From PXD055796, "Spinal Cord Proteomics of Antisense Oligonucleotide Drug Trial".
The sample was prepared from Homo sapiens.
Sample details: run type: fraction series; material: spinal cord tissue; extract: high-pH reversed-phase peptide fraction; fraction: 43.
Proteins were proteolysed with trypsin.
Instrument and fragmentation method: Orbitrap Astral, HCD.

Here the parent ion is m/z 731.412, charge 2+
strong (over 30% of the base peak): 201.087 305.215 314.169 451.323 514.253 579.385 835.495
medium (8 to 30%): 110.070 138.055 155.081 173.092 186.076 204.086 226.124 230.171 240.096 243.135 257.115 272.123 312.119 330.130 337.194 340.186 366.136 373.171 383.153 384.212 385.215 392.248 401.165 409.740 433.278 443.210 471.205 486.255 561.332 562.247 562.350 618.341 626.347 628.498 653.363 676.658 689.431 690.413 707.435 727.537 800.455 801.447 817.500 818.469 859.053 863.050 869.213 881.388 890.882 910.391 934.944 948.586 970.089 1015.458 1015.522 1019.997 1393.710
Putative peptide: AEAELLQQQK[+304.2071] (prob. 99%)
PTMs: a TMTpro tag on K10
Chemical formula: C57[13C]7H109N15[15N]2O21
Theoretical neutral mass: 1460.8159 Da
Matched intensity: 50%
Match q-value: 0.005
Protein: Plectin (PLEC, Q15149)
Marked peaks:
y1: 451.32
y2: 579.39
y3: 707.44
y4: 835.50
y5: 948.59
b2: 201.09
b3: 272.12
b4: 401.17
b5: 514.25
y2-NH3: 562.35
y3-NH3: 690.41
y4-NH3: 818.47
b4-H2O: 383.15
a2: 173.09
a4: 373.17
a5: 486.26
internal-EAE-H2O: 312.12
internal-AEL: 314.17
internal-EAE: 330.13
internal-EAEL: 443.21
tag ion: 305.22